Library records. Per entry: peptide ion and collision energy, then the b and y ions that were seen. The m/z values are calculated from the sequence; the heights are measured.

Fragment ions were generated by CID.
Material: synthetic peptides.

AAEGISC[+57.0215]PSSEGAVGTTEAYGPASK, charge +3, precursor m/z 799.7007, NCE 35
402.235 18 y4
442.230 55 b5
459.256 45 y5
529.262 27 b6
541.262 9 y11++
590.796 9 y12++
622.320 45 y6
689.292 82 b7
693.357 36 y7
822.399 27 y8
854.905 45 y18++
923.447 9 y9
934.920 18 y19++
960.409 100 b10
978.436 64 y20++
1063.489 45 y22++
1081.516 36 y11
1217.510 18 b13
1316.579 9 b14

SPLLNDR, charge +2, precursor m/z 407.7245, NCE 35
175.119 29 y1
185.092 24 b2
290.146 6 y2
298.176 45 b3
315.682 36 y5++
364.208 98 y6++
404.189 5 y3
517.273 100 y4
525.303 3 b5
630.357 83 y5
640.330 8 b6
727.410 2 y6

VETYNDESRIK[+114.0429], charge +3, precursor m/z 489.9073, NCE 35
229.118 26 b2
261.156 12 y1
309.190 5 y4++
330.166 4 b3
374.240 10 y2
431.225 4 y6++
530.341 4 y3
547.741 4 b9++
569.778 15 y8++
604.283 3 b10++
607.272 2 b5
617.373 18 y4
620.302 100 y9++
684.823 12 y10++
722.299 4 b6
746.416 3 y5
861.442 2 y6
975.485 3 y7

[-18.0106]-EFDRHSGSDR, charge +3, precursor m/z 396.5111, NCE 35
145.577 2 y2++
175.119 48 y1
259.108 5 b2
261.119 7 y5++
290.146 3 y2
329.649 6 y6++
334.151 64 b5++
374.135 4 b3
377.178 26 y3
377.667 59 b6++
406.178 6 b7++
407.699 11 y7++
434.199 59 y4
449.694 6 b8++
465.213 6 y8++
507.207 100 b9++
521.231 62 y5
530.236 22 b4
538.747 2 y9++
667.295 19 b5

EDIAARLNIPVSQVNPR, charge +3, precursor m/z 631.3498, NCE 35
245.077 1 b2
272.172 4 y2
350.690 3 y6++
358.161 2 b3
386.215 11 y3
442.235 7 b8++
448.751 100 y8++
485.283 25 y4
498.777 16 b9++
505.293 7 y9++
547.304 5 b10++
596.838 4 b11++
613.342 5 y5
640.354 4 b12++
656.336 2 b6
696.907 4 y12++
700.374 27 y6
704.383 7 b13++
732.426 5 y13++
753.917 12 b14++
767.944 18 y14++
769.420 6 b7
799.442 7 y7
810.939 6 b15++
824.486 10 y15++
883.463 7 b8
896.495 45 y8
996.547 29 b9
1192.668 1 b11

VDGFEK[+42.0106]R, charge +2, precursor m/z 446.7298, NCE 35
175.119 5 y1
215.103 33 b2
272.124 7 b3
339.682 8 y5++
345.224 18 y2
397.196 8 y6++
419.193 10 b4
474.267 50 y3
548.235 5 b5
621.336 9 y4
678.357 100 y5
718.341 3 b6
793.384 21 y6

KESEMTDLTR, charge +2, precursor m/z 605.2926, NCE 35
175.119 2 y1
258.145 7 b2
276.167 4 y2
345.177 3 b3
389.251 55 y3
474.219 4 b4
504.278 10 y4
541.245 2 y9++
706.308 3 b6
736.366 35 y6
821.335 34 b7
865.408 16 y7
934.419 11 b8
952.440 100 y8
1035.466 4 b9
1081.483 78 y9

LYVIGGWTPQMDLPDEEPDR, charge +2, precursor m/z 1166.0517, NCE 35
376.223 3 b3
387.199 7 y3
489.307 2 b4
516.241 6 y4
546.329 2 b5
603.350 2 b6
645.284 9 y5
721.317 4 y12++
760.311 4 y6
771.841 3 y13++
789.429 10 b7
857.364 61 y7
890.477 19 b8
921.902 7 y16++
970.448 21 y8
978.444 17 y17++
987.530 3 b9
1027.978 6 y18++
1085.475 14 y9
1109.510 1 y19++
1115.588 4 b10
1216.515 9 y10
1246.629 5 b11
1344.574 5 y11
1361.656 9 b12
1441.626 100 y12
1474.740 21 b13
1542.674 39 y13
1686.820 2 b15
1728.753 5 y14
1785.775 8 y15
1815.862 3 b16
1842.796 11 y16
1944.905 5 b17
1955.880 1 y17

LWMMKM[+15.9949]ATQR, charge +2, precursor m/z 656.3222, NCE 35
300.171 54 b2
303.178 5 y2
375.700 5 y6++
404.225 12 y3
431.211 36 b3
441.220 9 y7++
454.713 4 b7++
475.262 55 y4
505.237 5 b8++
506.740 100 y8++
562.252 11 b4
569.266 7 b9++
599.780 61 y9++
622.298 57 y5
690.347 5 b5
750.393 50 y6
837.382 9 b6
881.433 61 y7
908.419 9 b7
1009.467 4 b8
1012.474 68 y8
1137.525 16 b9

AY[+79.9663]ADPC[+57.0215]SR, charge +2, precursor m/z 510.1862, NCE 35
175.119 2 y1
262.151 2 y2
315.074 21 b2
386.111 8 b3
422.182 2 y3
474.668 4 y7++
501.138 100 b4
519.234 42 y4
634.261 11 y5
705.298 23 y6
758.221 3 b6
845.254 2 b7
948.328 2 y7

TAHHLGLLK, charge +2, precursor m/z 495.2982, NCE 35
147.113 2 y1
260.197 3 y2
310.151 8 b3
340.726 3 y6++
365.703 2 b7++
409.256 100 y7++
422.245 2 b8++
430.302 7 y4
444.774 6 y8++
447.210 5 b4
543.386 9 y5
560.294 4 b5
617.315 1 b6
680.445 23 y6
730.399 5 b7
817.504 5 y7
843.484 10 b8

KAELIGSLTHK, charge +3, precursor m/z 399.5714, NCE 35
147.113 5 y1
249.655 11 y4++
284.172 11 y2
293.171 26 y5++
321.682 89 y6++
378.224 11 y7++
385.219 42 y3
434.766 11 y8++
442.266 89 b4
498.303 32 y4
499.287 26 y9++
525.801 32 b10++
534.806 68 y10++
555.350 32 b5
585.336 21 y5
612.372 16 b6
642.357 100 y6
699.404 11 b7

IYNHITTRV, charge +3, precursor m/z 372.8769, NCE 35
118.086 2 y1
264.632 2 b4++
274.187 3 y2
277.155 7 b2
295.187 23 y5++
321.174 4 b5++
363.716 44 y6++
420.738 32 y7++
476.283 15 y4
500.272 6 b8++
502.270 100 y8++
528.257 4 b4
589.367 4 y5

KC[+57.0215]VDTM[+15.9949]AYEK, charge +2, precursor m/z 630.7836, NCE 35
276.155 6 y2
289.133 9 b2
388.201 6 b3
439.219 6 y3
486.721 6 y8++
503.228 29 b4
510.256 6 y4
557.731 6 b9++
566.736 26 y9++
604.276 9 b5
657.291 6 y5
751.311 3 b6
758.339 44 y6
822.348 9 b7
873.366 35 y7
972.434 47 y8
985.412 15 b8
1114.454 24 b9
1132.465 100 y9